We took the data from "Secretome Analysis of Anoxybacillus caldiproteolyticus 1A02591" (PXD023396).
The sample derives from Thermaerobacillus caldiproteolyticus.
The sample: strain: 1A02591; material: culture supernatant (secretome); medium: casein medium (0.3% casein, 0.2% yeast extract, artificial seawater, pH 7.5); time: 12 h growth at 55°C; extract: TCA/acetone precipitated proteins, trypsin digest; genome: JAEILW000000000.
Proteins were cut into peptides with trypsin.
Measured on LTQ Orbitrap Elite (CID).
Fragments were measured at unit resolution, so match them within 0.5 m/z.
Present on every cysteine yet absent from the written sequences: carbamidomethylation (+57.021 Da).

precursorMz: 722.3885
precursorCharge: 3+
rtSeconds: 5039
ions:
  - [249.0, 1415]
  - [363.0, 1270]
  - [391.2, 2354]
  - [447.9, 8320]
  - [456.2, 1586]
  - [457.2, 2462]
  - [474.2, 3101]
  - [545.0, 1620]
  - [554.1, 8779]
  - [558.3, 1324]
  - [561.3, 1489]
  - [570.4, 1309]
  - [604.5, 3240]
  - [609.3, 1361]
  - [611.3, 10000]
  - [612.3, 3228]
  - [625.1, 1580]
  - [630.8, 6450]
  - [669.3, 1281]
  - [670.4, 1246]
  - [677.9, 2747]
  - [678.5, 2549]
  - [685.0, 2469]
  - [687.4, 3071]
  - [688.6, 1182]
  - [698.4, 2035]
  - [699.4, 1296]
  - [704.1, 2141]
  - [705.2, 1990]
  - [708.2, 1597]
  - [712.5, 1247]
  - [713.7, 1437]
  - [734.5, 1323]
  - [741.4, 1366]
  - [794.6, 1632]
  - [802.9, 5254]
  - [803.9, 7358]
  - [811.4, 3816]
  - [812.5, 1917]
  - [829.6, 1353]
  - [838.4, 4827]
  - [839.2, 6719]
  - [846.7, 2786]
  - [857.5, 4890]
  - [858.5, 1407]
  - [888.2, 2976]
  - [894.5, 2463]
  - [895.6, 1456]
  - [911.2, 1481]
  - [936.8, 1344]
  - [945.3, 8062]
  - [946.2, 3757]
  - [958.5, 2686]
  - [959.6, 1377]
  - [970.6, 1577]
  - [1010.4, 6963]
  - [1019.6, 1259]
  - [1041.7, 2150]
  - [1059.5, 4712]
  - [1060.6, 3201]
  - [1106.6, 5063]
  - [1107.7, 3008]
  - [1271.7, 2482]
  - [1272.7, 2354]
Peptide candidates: {"LYNVAHLFTPDGLIHQQAK": "99%"}
PTMs: none; Chemical formula: C100H153N27O27; Error: +0.3 ppm
Assignments:
474.2 → y(4)
611.3 → y(5)
894.5 → y(8)
447.9 → y(8)^2
1106.6 → y(10)
554.1 → y(10)^2
604.5 → y(11)^2
677.9 → y(12)^2
734.5 → y(13)^2
802.9 → y(14)^2
838.4 → y(15)^2
888.2 → y(16)^2
945.3 → y(17)^2
391.2 → b(3)
561.3 → b(5)
698.4 → b(6)
811.4 → b(7)
958.5 → b(8)
1059.5 → b(9)
1271.7 → b(11)
846.7 → b(15)^2
1010.4 → b(18)^2
712.5 → b(13)-18^2
249.0 → a(2)
612.3 → y(5) isotope
812.5 → b(7) isotope
895.6 → y(8) isotope
959.6 → b(8) isotope
1060.6 → b(9) isotope
1107.7 → y(10) isotope
1272.7 → b(11) isotope